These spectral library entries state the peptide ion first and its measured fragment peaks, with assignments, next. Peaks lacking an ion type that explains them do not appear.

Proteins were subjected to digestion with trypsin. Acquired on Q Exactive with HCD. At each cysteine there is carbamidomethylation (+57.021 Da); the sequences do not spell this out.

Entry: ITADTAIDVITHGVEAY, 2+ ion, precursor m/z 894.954
pico 136.076 intens. 5352 "immonium Y"
pico 145.097 intens. 2000 "internal TA-CO"
pico 155.082 intens. 1362 "internal TA-H2O"
pico 173.092 intens. 6025 "internal TA"
pico 182.082 intens. 7090 "y(1)"
pico 187.144 intens. 10000 "a(2)"
pico 195.088 intens. 1525 "internal HG"
pico 197.129 intens. 9463 "b(2)-H2O"
pico 215.139 intens. 7803 "b(2)"
pico 217.082 intens. 2384 "internal DT"
pico 239.114 intens. 1779 "internal TH"
pico 253.119 intens. 3052 "y(2)"
pico 268.165 intens. 4849 "b(3)-H2O"
pico 270.109 intens. 4966 "internal TAD-H2O"
pico 286.142 intens. 1400 "internal GVE"
pico 286.177 intens. 3225 "b(3)"
pico 288.119 intens. 8267 "internal TAD"
pico 359.157 intens. 2175 "internal ADTA"
pico 383.194 intens. 1327 "b(4)-H2O"
pico 389.167 intens. 1638 "internal TADT"
pico 401.205 intens. 4336 "b(4)"
pico 423.200 intens. 1649 "internal HGVE"
pico 555.277 intens. 3506 "b(6)-H2O"
pico 573.289 intens. 3552 "b(6)"
pico 675.311 intens. 5527 "y(6)"
pico 776.359 intens. 3552 "y(7)"
pico 889.444 intens. 2252 "y(8)"
pico 988.515 intens. 2340 "y(9)"
pico 1103.539 intens. 7915 "y(10)"
pico 1216.619 intens. 5474 "y(11)"
pico 1287.672 intens. 3098 "y(12)"
pico 1388.714 intens. 1776 "y(13)"
pico 1503.729 intens. 1362 "y(14)"
Confidence: 99%

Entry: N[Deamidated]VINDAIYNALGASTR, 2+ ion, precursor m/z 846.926
pico 136.076 intens. 2695 "immonium Y"
pico 175.120 intens. 1451 "y(1)"
pico 186.088 intens. 1636 "internal NA"
pico 187.108 intens. 4658 "a(2)"
pico 200.140 intens. 4399 "internal IN-CO"
pico 215.103 intens. 2944 "b(2)"
pico 228.135 intens. 4236 "internal IN"
pico 230.077 intens. 1274 "internal ND"
pico 299.172 intens. 734 "internal NAL"
pico 301.116 intens. 2023 "internal NDA"
pico 328.187 intens. 739 "b(3)"
pico 343.162 intens. 1987 "internal IND"
pico 363.201 intens. 1063 "y(3)"
pico 386.207 intens. 475 "y(8)-H2O(2+)"
pico 391.198 intens. 4250 "internal IYN"
pico 414.198 intens. 1443 "internal INDA"
pico 434.238 intens. 693 "y(4)"
pico 491.259 intens. 3394 "y(5)"
pico 540.235 intens. 668 "b(5)-NH3"
pico 600.299 intens. 457 "a(6)"
pico 604.344 intens. 1868 "y(6)"
pico 611.273 intens. 992 "b(6)-NH3"
pico 628.296 intens. 1040 "b(6)"
pico 675.382 intens. 1201 "y(7)"
pico 789.424 intens. 3154 "y(8)"
pico 952.486 intens. 10000 "y(9)"
pico 1065.571 intens. 5000 "y(10)"
pico 1136.606 intens. 3308 "y(11)"
pico 1251.642 intens. 1797 "y(12)"
pico 1365.681 intens. 2888 "y(13)"
Confidence: 95%